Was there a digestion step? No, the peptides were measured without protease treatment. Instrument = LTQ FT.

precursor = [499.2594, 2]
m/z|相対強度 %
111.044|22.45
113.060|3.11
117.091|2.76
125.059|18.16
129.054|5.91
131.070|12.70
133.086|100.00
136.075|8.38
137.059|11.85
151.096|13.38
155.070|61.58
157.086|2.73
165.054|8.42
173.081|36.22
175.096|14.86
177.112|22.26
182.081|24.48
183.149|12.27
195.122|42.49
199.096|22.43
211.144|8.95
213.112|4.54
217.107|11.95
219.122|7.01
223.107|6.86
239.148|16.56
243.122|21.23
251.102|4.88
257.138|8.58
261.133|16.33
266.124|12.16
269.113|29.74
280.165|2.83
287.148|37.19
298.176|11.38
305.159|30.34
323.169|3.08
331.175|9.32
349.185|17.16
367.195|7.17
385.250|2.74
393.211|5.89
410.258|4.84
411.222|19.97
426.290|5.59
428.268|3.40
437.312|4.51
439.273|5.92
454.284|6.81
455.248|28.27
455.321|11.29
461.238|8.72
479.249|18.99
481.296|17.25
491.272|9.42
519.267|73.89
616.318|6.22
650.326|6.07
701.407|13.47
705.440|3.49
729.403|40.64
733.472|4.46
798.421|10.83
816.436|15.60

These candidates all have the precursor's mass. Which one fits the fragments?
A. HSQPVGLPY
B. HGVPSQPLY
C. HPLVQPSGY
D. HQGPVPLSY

Which one? D, HQGPVPLSY. Compare the matched b and y ions: 2 for A, 2 for B, 3 for C and 8 for D.

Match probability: 0.99
Interpreted peaks:
mz,ion
136.075,Y immonium
182.081,y1
251.102,y2-H2O
266.124,b2
269.113,y2
280.165,internal PLS-H2O
298.176,internal PLS
461.238,y4-H2O
479.249,y4
491.272,a5
519.267,b5
616.318,b6
701.407,a7
729.403,b7
798.421,b8-H2O
816.436,b8